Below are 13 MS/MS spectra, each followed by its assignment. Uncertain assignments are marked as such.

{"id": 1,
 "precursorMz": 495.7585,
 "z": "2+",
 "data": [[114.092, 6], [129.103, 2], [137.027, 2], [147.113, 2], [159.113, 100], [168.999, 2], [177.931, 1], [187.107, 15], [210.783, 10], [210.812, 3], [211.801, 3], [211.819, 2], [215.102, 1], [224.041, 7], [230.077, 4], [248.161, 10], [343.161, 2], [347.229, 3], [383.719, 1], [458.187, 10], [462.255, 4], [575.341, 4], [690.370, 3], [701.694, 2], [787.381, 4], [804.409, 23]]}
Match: SVNDLDVTK
How sure: 0.99
Competing matches: none found
Explained peaks:
129.103	y_1-H2O
147.113	y_1
159.113	a_2
187.107	b_2
215.102	int(DV)
230.077	int(ND)
248.161	y_2
343.161	int(NDL)
347.229	y_3
458.187	int(NDLD)
462.255	y_4
575.341	y_5
690.370	y_6
787.381	y_7-NH3
804.409	y_7

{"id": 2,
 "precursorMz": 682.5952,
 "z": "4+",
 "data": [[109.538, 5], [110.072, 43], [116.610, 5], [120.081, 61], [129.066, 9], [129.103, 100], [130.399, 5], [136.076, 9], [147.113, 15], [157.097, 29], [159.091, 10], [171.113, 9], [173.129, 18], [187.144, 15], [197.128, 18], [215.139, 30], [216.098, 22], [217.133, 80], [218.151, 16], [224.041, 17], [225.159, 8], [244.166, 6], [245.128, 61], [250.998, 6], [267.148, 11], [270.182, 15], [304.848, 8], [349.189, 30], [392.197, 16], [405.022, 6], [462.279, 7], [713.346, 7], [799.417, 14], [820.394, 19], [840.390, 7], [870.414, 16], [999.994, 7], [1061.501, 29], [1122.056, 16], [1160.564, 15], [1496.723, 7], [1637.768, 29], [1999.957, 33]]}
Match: not identified

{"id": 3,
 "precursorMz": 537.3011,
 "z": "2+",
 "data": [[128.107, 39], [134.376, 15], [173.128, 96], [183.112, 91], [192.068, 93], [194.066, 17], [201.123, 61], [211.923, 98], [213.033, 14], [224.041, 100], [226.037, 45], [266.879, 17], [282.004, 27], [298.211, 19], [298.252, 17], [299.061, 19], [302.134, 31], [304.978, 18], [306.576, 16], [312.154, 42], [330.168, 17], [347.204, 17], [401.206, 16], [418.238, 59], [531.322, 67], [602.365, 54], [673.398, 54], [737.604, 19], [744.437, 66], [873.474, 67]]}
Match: VTEAAALASAR[Methyl]
How sure: 0.85
Competing matches: another sequence or form, probability 0.15
Explained peaks:
173.128	a_2
183.112	b_2-H2O
201.123	b_2
302.134	int(TEA)
312.154	b_3-H2O
330.168	b_3
347.204	y_3
401.206	b_4
418.238	y_4
531.322	y_5
602.365	y_6
673.398	y_7
744.437	y_8
873.474	y_9

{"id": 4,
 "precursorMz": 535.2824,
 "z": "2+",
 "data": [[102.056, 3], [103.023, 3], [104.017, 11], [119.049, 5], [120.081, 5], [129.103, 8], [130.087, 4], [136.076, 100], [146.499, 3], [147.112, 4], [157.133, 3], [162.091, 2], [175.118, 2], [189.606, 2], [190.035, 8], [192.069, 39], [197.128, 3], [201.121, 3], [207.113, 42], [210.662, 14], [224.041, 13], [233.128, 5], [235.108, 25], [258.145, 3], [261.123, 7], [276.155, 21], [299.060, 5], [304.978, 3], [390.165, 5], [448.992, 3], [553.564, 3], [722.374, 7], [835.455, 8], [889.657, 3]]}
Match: no reliable match

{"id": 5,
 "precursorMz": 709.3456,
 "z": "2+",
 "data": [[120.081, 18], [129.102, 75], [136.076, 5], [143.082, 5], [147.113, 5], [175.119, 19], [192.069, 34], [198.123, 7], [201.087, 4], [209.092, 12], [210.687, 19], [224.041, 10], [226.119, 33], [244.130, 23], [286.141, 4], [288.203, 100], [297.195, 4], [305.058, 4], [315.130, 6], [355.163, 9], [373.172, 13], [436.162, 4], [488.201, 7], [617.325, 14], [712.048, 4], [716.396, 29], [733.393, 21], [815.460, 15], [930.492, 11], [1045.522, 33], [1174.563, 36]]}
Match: DKEDDVVE[Methyl]ADIR
How sure: 0.55
Competing matches: DKEDDVVEAD[Methyl]IR, probability 0.35
The site of the modification is ambiguous.
Explained peaks for the first candidate:
175.119	y_1
226.119	b_2-H2O
244.130	b_2
288.203	y_2
355.163	b_3-H2O
373.172	b_3
488.201	b_4
617.325	y_5
716.396	y_6
815.460	y_7
930.492	y_8
1045.522	y_9
1174.563	y_10

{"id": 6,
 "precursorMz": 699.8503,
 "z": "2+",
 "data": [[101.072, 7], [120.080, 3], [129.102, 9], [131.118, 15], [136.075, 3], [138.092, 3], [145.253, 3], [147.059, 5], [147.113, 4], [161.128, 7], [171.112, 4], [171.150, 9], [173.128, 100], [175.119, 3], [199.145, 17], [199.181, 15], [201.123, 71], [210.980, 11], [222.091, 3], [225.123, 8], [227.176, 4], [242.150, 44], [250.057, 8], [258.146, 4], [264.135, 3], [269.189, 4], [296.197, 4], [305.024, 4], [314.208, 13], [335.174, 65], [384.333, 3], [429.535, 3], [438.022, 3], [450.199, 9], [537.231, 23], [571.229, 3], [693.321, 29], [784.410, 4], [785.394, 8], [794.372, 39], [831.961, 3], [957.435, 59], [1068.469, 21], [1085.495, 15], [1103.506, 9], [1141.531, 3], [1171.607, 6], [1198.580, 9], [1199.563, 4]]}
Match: not identified

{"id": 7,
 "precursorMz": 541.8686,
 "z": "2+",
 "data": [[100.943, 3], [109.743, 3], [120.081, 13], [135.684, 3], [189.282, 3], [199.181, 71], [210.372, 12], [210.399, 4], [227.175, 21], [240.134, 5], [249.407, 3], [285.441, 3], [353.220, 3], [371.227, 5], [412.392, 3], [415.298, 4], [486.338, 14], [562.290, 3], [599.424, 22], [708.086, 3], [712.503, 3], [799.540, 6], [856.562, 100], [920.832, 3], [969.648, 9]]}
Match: LLGSLLALIR[Methyl]
How sure: 0.85
Competing matches: another sequence or form, probability 0.15
Explained peaks:
199.181	a_2
227.175	b_2
353.220	b_4-H2O
371.227	b_4
415.298	y_3
486.338	y_4
599.424	y_5
712.503	y_6
799.540	y_7
856.562	y_8
969.648	y_9

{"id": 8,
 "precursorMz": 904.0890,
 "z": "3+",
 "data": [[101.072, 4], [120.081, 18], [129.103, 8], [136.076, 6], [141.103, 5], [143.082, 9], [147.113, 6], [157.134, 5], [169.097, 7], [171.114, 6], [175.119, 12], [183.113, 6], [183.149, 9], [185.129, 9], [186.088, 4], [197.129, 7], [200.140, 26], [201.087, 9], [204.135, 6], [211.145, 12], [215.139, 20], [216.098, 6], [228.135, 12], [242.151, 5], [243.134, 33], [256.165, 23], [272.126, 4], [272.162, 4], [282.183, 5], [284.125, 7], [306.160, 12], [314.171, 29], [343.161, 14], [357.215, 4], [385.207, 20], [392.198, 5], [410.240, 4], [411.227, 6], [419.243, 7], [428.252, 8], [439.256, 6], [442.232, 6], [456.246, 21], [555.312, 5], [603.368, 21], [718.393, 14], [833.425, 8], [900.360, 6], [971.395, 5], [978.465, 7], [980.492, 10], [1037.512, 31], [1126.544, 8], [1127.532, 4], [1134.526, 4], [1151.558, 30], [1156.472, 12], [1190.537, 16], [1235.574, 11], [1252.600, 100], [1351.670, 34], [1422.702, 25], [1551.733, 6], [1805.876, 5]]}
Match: NIPIAGAAGDQQSALFGQACFEEGMGK
How sure: 0.90
Competing matches: none found
Explained peaks:
101.072	imm Q
120.081	imm F
129.103	y_1-H2O
147.113	y_1
200.140	a_2
204.135	y_2
228.135	b_2
392.198	y_4
900.360	y_8
971.395	y_9
1156.472	y_11

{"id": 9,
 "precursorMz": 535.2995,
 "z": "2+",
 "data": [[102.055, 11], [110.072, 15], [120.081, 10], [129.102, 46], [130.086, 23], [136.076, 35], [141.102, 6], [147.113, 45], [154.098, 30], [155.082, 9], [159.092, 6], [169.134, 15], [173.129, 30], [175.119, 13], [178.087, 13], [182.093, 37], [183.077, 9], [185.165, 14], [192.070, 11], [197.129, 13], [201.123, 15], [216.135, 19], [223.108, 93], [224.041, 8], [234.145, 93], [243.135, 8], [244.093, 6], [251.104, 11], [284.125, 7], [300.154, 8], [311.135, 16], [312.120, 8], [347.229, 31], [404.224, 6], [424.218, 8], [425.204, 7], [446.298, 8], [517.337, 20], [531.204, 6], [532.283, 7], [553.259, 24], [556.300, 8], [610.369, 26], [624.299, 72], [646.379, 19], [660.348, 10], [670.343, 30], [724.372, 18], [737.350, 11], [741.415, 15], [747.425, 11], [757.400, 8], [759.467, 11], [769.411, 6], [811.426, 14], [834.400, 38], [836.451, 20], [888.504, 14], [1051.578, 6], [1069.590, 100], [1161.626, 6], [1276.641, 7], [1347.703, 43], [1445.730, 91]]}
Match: QAE[Dehydrated]LEAVISK
How sure: 0.55
Competing matches: another sequence or form, probability 0.45
Explained peaks:
102.055	imm E
129.102	y_1-H2O
130.086	y_1-NH3
147.113	y_1
182.093	b_2-H2O
183.077	b_2-NH3
216.135	y_2-H2O
234.145	y_2
300.154	int(EAV)
311.135	b_3
347.229	y_3
424.218	b_4
425.204	int(AE[Dehydrated]LE)
446.298	y_4
517.337	y_5
553.259	b_5
624.299	b_6
646.379	y_6
759.467	y_7
836.451	b_8
1069.590	p

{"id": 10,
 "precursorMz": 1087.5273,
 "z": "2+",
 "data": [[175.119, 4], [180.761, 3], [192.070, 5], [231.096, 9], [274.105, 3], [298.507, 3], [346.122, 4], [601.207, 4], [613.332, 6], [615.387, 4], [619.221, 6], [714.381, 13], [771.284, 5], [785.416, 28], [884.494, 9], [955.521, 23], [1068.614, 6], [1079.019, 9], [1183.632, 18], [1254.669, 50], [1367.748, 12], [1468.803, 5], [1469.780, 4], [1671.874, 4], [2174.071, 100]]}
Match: SGETEDSTIADIAVATN[Ammonia-loss]AGQIK
How sure: 0.60
Competing matches: SGETEDSTIADIAVATNAGQ[Ammonia-loss]IK, probability 0.10; another sequence or form, probability 0.30
The site of the modification is ambiguous.
Explained peaks for the first candidate:
231.096	int(ET)
274.105	b_3
346.122	int(TED)
601.207	b_6-H2O
613.332	y_6
619.221	b_6
714.381	y_7
785.416	y_8
955.521	y_10
1068.614	y_11
1079.019	p-NH3 2+
1183.632	y_12
1254.669	y_13
1367.748	y_14
1468.803	y_15

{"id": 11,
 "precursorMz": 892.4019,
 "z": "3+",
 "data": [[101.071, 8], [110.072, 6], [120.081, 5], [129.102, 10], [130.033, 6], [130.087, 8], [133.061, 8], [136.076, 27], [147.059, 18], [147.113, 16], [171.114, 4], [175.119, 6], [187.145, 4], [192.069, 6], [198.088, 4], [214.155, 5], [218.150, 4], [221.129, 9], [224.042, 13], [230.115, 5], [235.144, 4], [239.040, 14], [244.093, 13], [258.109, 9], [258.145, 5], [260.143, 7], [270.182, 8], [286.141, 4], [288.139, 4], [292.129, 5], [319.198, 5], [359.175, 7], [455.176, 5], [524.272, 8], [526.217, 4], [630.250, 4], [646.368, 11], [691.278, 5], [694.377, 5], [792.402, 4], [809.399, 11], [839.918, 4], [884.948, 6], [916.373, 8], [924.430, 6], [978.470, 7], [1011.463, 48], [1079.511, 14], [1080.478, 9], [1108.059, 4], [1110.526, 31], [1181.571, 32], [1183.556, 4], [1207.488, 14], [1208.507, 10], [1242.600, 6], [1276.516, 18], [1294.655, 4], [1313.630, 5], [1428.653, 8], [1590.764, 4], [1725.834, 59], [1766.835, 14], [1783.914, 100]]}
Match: unidentified

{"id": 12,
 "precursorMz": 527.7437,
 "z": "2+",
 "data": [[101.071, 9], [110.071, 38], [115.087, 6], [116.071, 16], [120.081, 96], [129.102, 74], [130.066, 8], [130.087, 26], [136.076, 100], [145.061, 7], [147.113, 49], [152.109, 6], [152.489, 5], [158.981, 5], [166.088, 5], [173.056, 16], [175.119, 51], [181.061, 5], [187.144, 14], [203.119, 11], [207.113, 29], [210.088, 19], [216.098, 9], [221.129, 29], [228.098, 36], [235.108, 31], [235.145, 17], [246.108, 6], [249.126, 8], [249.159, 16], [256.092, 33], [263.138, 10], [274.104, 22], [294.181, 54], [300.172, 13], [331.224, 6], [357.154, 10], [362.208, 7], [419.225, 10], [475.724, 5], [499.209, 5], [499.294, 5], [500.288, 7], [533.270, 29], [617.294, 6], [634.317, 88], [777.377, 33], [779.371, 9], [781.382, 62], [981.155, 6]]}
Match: DGTFTNTE[Methyl]R
How sure: 0.90
Competing matches: none found
Explained peaks:
120.081	imm F
145.061	a_2
173.056	b_2
175.119	y_1
246.108	a_3
256.092	b_3-H2O
274.104	b_3
419.225	y_3
533.270	y_4
617.294	y_5-NH3
634.317	y_5
781.382	y_6

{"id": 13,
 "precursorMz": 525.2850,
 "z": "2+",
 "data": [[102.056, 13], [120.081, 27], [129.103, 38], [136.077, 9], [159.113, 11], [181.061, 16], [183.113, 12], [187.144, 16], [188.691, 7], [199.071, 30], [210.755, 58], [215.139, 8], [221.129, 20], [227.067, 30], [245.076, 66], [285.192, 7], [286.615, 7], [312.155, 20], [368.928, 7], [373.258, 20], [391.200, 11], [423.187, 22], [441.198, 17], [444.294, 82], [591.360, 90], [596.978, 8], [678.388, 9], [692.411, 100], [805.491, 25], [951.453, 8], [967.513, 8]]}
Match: EDITFAALR[Methyl]
How sure: 0.85
Competing matches: another sequence or form, probability 0.15
Explained peaks:
102.056	a_1
120.081	imm F
187.144	int(IT-CO)
215.139	int(IT)
227.067	b_2-H2O
245.076	b_2
285.192	y_2-NH3
373.258	y_3
391.200	int(TFAA)
441.198	b_4-H2O
444.294	y_4
591.360	y_5
692.411	y_6
805.491	y_7

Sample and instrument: The analysed material came from Bacillus subtilis subsp. subtilis str. 168. Digestion of the proteins employed trypsin. Acquisition instrument: Q Exactive.